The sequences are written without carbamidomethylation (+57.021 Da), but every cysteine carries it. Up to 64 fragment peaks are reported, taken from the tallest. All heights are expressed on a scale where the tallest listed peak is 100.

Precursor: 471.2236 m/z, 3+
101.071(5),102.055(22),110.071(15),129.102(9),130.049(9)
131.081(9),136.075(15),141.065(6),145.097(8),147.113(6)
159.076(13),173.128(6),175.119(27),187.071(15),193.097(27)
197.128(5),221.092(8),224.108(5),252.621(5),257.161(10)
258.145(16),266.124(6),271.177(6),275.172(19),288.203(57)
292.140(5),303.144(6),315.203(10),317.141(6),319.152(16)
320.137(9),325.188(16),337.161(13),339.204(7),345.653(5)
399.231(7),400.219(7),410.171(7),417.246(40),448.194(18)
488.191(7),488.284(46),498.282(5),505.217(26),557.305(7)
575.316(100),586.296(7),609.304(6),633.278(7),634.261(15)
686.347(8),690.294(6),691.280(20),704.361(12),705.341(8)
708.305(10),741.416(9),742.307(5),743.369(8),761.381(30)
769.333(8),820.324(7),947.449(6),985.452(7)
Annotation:
* 175.119 = y1
* 288.203 = y2
* 417.246 = y3
* 488.284 = y4
* 575.316 = y5
* 704.361 = y6
* 761.381 = y7
* 947.449 = y9
* 337.161 = b3
* 708.305 = b7
* 271.177 = y2-NH3
* 399.231 = y3-H2O
* 400.219 = y3-NH3
* 557.305 = y5-H2O
* 686.347 = y6-H2O
* 743.369 = y7-H2O
* 319.152 = b3-H2O
* 320.137 = b3-NH3
* 448.194 = b4-NH3
* 224.108 = b4-H2O++
* 505.217 = b5-NH3
* 252.621 = b5-H2O++
* 633.278 = b6-H2O
* 634.261 = b6-NH3
* 317.141 = b6-H2O++
* 690.294 = b7-H2O
* 691.280 = b7-NH3
* 345.653 = b7-H2O++
* 820.324 = b8-NH3
* 410.171 = b8-H2O++
* 101.071 = a1
* 131.081 = SA-CO internal
* 141.065 = SA-H2O internal
* 159.076 = SA internal
* 187.071 = GE internal
* 266.124 = HQ internal
* 102.055 = immonium E
* 110.071 = immonium H
Proposed sequence: QAHQGEGESAEIR, probability 99%
Formula: C56H90N20O23
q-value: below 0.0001
Protein match: FUSE-binding protein 2 / KH-type splicing regulatory protein (FUBP2, A0A125YI48)
Location: 195-207
Protein's organism: Toxoplasma gondii

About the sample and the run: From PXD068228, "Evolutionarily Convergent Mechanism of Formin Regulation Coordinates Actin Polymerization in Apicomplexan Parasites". In terms of species, the sample is from Toxoplasma gondii ME49. Conditions of this sample: strain: ME49; extract: in-gel tryptic digest. The sample was digested using trypsin. The measurements were made on Orbitrap Eclipse.